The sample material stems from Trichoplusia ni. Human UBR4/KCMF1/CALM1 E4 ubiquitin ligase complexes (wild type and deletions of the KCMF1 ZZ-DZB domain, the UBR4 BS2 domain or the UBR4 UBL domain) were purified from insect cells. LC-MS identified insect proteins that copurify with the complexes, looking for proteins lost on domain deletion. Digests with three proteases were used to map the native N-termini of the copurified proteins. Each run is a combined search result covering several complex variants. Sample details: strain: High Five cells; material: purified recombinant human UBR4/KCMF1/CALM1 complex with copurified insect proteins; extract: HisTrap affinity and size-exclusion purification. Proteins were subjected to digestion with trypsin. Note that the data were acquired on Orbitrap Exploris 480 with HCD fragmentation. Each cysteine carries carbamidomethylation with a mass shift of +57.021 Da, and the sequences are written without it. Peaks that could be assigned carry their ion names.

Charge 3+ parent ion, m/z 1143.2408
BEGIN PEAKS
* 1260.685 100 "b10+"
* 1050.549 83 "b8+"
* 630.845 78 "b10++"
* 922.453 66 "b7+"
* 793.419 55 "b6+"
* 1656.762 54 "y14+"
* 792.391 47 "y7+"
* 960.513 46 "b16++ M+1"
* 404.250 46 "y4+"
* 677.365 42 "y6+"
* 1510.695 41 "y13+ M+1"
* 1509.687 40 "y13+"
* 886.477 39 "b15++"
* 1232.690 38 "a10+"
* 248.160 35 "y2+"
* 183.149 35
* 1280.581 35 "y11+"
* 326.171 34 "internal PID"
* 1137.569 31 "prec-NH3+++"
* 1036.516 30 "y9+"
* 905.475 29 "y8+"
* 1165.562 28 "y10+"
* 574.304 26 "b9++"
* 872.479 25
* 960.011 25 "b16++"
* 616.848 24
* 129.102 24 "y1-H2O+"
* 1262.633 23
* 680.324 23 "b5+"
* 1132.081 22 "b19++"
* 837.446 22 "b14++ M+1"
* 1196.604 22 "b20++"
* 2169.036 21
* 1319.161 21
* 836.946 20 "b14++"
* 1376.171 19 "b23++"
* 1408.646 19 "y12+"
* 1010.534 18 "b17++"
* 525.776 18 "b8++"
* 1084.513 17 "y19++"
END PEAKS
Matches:
* WAREHLEKPIPIDSVFTQDEMIDCIGVTK (0.99)
Mods: only the fixed ones | Formula: C152H239N39O47S2 | Theoretical neutral mass: 3426.6952 Da | Share of listed intensity explained: 89% | Backbone bonds with an ion: 18 of 28 | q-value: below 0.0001 | Source protein: 60S ribosomal protein L3 (LOC113506956, A0A7E5WYP5) | Protein's organism: Trichoplusia ni | Neutral mass: 3426.701 Da | Residues whose order the peaks leave open: W1-H5, P11-S14, C24-I25, G26-V27, T28-K29